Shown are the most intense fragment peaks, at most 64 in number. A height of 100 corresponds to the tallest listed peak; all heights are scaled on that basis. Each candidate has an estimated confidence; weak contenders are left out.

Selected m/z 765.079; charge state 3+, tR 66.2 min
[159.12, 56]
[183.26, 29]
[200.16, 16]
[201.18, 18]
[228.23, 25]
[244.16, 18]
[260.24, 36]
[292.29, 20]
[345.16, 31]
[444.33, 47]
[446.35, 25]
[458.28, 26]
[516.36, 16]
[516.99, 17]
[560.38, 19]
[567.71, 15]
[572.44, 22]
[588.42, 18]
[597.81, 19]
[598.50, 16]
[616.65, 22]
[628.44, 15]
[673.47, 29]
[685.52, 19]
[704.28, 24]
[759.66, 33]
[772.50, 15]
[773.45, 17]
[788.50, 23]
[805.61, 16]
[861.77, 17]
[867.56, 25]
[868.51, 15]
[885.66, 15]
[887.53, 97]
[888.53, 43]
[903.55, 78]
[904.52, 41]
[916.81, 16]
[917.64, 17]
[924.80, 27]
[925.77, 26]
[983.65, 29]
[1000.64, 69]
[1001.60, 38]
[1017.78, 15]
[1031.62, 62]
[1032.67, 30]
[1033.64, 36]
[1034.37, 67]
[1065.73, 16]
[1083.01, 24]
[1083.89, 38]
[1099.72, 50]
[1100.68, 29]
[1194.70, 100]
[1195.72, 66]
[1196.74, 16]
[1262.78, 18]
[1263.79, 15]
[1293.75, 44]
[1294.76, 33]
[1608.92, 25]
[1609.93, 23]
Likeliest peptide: KVTDQISDIVYKDDLNWLK
Certainty: 99%
Alternative assignments: none in contention
PTMs: none
Monoisotopic mass: 2292.2002 Da
Backbone bonds with an ion: 16 of 18
Organism: Homo sapiens
Neutral mass: 2292.215 Da
Order not fixed by the main ion series: T3-D4, L18-K19
Peaks accounted for:
imm(W) 159.12
a2 200.16
b2 228.23
y2 260.24
b4 444.33
y3 446.35
y8++ 516.36
y4 560.38
b5 572.44
y9++ 597.81
y5 673.47
b6 685.52
y11++ 704.28
b7 772.50
y6 788.50
y14++ 861.77
b15++ 867.56
b8 887.53
b8 isotope 888.53
y7 903.55
y7 isotope 904.52
y15-H2O++ 916.81
b16++ 924.80
b9 1000.64
b9 isotope 1001.60
b17++ 1017.78
y8 1031.62
y8 isotope 1032.67
y17++ 1033.64
y18++ 1083.01
b10 1099.72
b10 isotope 1100.68
y9 1194.70
y9 isotope 1195.72
b11 1262.78
b11 isotope 1263.79
y10 1293.75
y10 isotope 1294.76
y13 1608.92
y13 isotope 1609.93

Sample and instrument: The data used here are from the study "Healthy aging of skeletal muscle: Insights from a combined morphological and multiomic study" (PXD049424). Organism(s): Homo sapiens. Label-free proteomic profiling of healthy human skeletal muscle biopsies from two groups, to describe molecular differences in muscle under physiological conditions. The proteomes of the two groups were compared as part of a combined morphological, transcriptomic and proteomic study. Experimental condition: material: skeletal muscle biopsy; clinical group: healthy (no neuromuscular disorder); extract: whole tissue protein lysate, tryptic digest. Proteins were cut into peptides with trypsin. MS/MS on Orbitrap Fusion Lumos, fragmentation by HCD. The fragment scans are low resolution (about ±0.5 m/z).